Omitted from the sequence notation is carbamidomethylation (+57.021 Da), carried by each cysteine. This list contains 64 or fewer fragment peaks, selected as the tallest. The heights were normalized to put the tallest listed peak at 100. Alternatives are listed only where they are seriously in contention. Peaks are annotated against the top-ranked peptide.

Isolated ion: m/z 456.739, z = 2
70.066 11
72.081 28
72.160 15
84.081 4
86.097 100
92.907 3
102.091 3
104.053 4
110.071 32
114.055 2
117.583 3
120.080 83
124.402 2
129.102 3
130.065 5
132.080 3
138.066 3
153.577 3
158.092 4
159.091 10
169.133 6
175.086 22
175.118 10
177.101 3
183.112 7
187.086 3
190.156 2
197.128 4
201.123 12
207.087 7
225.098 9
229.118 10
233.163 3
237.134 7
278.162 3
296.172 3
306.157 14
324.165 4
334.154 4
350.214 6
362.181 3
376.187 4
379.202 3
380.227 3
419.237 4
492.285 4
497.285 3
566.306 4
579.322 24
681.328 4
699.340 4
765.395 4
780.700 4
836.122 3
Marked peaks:
  175.118 y1
  379.202 y3
  492.285 y4
  579.322 y5
  765.395 y6
  334.154 b2
  158.092 y1-NH3
  362.181 y3-NH3
  306.157 a2
  183.112 int SL-H2O
  201.123 int SL
  86.097 imm(L/I)
  120.080 imm(F)
  159.091 imm(W)
Best match: FWSLGFR
Est. probability: 99%
PTMs: none
Matched intensity: 53%
Species: Nitrospira moscoviensis
Measured neutral mass: 911.463 Da
Residues the ladder does not order: G5-F6

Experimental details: Origin (species): Nitrospira moscoviensis. Experimental condition: run type: fraction series; strain: M-1; genome: NZ_CP011801.1; material: cells; medium: NOB mineral salts medium with nitrite; setting: membrane bioreactor, steady state; extract: soluble protein fraction, high pH reversed-phase fractionated; fraction: high pH fraction 8. Enzymatic digestion was performed using trypsin. Instrument used: Q Exactive.